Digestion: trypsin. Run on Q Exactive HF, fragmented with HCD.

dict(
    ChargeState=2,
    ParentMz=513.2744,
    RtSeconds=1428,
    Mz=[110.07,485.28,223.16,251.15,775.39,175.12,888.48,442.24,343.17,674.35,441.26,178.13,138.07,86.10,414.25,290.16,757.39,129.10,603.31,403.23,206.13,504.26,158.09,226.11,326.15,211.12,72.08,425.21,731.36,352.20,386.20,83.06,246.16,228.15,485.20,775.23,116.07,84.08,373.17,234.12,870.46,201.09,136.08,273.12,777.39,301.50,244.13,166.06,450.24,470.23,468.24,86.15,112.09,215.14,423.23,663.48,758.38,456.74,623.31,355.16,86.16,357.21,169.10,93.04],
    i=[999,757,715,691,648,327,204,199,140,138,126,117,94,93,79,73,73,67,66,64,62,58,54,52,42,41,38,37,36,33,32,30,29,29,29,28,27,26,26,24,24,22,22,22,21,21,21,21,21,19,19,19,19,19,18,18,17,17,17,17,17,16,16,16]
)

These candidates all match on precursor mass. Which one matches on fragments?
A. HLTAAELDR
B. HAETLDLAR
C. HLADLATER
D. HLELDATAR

Best fit: A

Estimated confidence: confident
Peaks accounted for: imm(L/I) at 86.10; imm(H) at 110.07; imm(R-NH3) at 112.09; y1-NH3 at 158.09; y1 at 175.12; internal-AE at 201.09; internal-LT at 215.14; a2 at 223.16; internal-TAA at 244.13; b2 at 251.15; y2-NH3 at 273.12; b3 at 352.20; internal-LTAA at 357.21; internal-TAAE at 373.17; y3-NH3 at 386.20; y3 at 403.23; b4 at 423.23; precursor-H2O^2 at 504.26; y5 at 603.31; b6 at 623.31; y6 at 674.35; y7-H2O at 757.39; y7 at 775.39; y8-H2O at 870.46; y8 at 888.48